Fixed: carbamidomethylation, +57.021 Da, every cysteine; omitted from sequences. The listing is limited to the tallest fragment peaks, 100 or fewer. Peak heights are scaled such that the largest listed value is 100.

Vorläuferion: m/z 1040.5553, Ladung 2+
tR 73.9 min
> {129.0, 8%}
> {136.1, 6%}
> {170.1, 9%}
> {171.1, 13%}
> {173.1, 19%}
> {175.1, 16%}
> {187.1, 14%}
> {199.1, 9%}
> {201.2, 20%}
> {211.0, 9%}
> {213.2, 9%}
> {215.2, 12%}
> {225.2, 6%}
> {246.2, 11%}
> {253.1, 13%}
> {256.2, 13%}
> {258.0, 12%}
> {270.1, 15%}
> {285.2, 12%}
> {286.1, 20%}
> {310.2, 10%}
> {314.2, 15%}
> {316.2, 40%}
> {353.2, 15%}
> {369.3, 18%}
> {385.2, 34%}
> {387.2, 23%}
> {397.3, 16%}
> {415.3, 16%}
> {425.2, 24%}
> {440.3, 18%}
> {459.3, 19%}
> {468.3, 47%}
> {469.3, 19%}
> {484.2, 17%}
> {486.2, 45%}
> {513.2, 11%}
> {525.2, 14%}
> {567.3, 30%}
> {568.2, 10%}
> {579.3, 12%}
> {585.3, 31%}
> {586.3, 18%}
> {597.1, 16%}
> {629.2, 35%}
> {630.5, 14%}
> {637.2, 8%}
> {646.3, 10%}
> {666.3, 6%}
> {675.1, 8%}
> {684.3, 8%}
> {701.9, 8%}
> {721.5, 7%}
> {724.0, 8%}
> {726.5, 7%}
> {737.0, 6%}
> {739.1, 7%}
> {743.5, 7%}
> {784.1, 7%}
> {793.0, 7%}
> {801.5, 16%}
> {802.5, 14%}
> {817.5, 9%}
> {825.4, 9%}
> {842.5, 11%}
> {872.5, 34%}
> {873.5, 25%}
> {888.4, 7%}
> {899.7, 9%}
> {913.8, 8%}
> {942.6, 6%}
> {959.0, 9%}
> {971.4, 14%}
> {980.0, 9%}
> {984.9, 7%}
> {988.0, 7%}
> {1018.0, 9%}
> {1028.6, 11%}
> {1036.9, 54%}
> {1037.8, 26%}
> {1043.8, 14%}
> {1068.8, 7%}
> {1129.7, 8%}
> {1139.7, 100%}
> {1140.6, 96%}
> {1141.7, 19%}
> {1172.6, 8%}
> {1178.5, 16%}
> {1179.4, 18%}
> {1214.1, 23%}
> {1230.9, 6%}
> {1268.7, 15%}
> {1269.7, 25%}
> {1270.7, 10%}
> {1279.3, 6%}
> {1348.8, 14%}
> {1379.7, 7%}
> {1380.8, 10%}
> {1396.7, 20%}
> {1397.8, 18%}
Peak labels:
1139.7 y12
468.3 b5-18
486.2 b5
316.2 b3
629.2 y6
872.5 y9
585.3 b6
567.3 b6-18
387.2 a4
201.2 b2
1396.7 y14
469.3 b5-18 M+1
459.3 y4
173.1 a2
1397.8 y14 M+1
415.3 b4
801.5 y8
175.1 y1
397.3 b4-18
1268.7 y13
971.4 y10
256.2 y2-18
568.2 b6-18 M+1
684.3 b7
1379.7 y14-17
726.5 y7-18
666.3 b7-18
Interpretation: TVDVAVVQEPAVAGDVAANVR
Posterior probability: 99%
Mods: none
Calculated mass: 2079.0960 Da
Neutral mass: 2079.096 Da
Stretches of unproven order: T1-V2, P10-A11, G14-D15, V16-A17, A18-V20

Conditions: The biological material was derived from Mycolicibacterium smegmatis. Conditions of this sample: material: whole cells; medium: Middlebrook 7H9; time: mid-exponential phase (OD600 0.8); genotype: nagA deletion mutant. Digestion enzyme: trypsin. Acquisition was done on Orbitrap Fusion. MS2 resolution: low (0.5 m/z tolerance).